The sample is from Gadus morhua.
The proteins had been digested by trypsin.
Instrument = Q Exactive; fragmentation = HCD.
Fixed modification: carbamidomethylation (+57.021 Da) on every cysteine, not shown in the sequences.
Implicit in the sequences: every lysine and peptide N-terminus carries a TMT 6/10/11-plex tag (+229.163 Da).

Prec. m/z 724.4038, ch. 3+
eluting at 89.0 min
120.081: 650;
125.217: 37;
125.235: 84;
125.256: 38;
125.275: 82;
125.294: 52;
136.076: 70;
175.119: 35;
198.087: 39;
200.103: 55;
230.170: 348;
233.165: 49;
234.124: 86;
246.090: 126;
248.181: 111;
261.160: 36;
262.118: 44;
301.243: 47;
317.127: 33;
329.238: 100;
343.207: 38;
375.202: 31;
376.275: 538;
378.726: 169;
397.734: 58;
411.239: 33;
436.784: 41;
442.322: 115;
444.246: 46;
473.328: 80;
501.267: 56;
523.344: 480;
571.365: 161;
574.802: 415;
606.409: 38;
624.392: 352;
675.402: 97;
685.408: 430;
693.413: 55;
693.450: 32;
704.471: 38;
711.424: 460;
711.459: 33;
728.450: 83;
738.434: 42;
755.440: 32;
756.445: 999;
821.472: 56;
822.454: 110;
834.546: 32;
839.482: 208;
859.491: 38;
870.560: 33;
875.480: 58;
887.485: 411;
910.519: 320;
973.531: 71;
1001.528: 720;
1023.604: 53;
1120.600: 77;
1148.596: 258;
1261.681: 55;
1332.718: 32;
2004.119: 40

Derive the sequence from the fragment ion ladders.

With m/z 724.4038 and charge 3+, the precursor has a neutral mass of 2170.190 Da.

Stepping through the y ions from the C-terminus, beginning from water plus a proton (19.018):
y1 376.275: +357.257 = K(+229.16)
y2 523.344: +147.069 = F
y3 624.392: +101.048 = T
y4 711.424: +87.032 = S
y5 839.482: +128.058 = Q
y6 910.519: +71.037 = A
y7 1023.604: +113.085 = L/I
Intact peptide (MH+) less the final y ion: 1147.59 = a stretch of undetermined residues

b-ion ladder, read starting at the N-terminus, from a single proton (1.007):
b1 329.238: +328.231 = V with the terminal +229.16
b2 442.322: +113.084 = L/I
b3 571.365: +129.043 = E
b4 685.408: +114.043 = N
b5 756.445: +71.037 = A
b6 887.485: +131.040 = M
b7 1001.528: +114.043 = N
b8 1148.596: +147.068 = F
b9 1261.681: +113.085 = L/I
b10 1332.718: +71.037 = A

This spectrum was matched to VLENAMNFLAQSTFK, which has a computed mass of 2170.186 Da. Note that the steps do not separate L from I.

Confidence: 99%
Explained peaks: 120.081 [imm. F] | 200.103 [int. AQ] | 230.170 [tag ion] | 233.165 [int. FL-28] | 234.124 [int. NF-28] | 246.090 [int. MN] | 261.160 [int. FL] | 262.118 [int. NF] | 301.243 [a1] | 317.127 [int. NAM] | 329.238 [b1] | 375.202 [int. NFL] | 376.275 [y1] | 411.239 [y5-18^2+] | 442.322 [b2] | 523.344 [y2] | 571.365 [b3] | 624.392 [y3] | 685.408 [b4] | 693.413 [y4-18] | 711.424 [y4] | 728.450 [a5] | 738.434 [b5-18] | 756.445 [b5] | 821.472 [y5-18] | 822.454 [y5-17] | 839.482 [y5] | 859.491 [a6] | 887.485 [b6] | 910.519 [y6] | 973.531 [a7] | 1001.528 [b7] | 1023.604 [y7] | 1120.600 [a8] | 1148.596 [b8] | 1261.681 [b9] | 1332.718 [b10]